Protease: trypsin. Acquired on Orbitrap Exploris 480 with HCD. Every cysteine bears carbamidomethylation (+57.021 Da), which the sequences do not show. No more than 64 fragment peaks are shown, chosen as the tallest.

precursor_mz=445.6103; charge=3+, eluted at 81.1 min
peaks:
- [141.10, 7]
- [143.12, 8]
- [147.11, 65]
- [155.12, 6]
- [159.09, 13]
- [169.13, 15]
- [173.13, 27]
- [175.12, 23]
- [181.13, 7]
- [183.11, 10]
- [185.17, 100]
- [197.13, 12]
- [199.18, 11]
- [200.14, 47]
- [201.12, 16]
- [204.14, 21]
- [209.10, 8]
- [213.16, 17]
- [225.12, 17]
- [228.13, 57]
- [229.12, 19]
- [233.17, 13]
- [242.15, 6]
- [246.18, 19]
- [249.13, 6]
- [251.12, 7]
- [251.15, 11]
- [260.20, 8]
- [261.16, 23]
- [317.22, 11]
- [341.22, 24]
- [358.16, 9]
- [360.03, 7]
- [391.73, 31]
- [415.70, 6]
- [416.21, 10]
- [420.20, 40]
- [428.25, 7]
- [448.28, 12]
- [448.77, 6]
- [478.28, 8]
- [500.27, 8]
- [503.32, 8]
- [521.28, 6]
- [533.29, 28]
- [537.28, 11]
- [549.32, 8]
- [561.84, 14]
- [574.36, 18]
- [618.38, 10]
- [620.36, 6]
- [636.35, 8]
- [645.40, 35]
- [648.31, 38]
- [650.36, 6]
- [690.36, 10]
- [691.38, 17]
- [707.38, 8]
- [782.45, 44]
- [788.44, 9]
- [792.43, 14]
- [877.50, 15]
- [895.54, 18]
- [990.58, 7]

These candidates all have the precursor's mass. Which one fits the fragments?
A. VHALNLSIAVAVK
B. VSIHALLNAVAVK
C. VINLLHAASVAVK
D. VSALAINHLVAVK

C: VINLLHAASVAVK.

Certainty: almost certain, 99%
Fragment assignments:
y1	147.11
a2	185.17
b2	213.16
y2	246.18
y3	317.22
int(INL)	341.22
y8^2	391.73
int(NLLH)	478.28
y5	503.32
y11^2	561.84
y6	574.36
y12^2	618.38
y7	645.40
y8	782.45
y9	895.54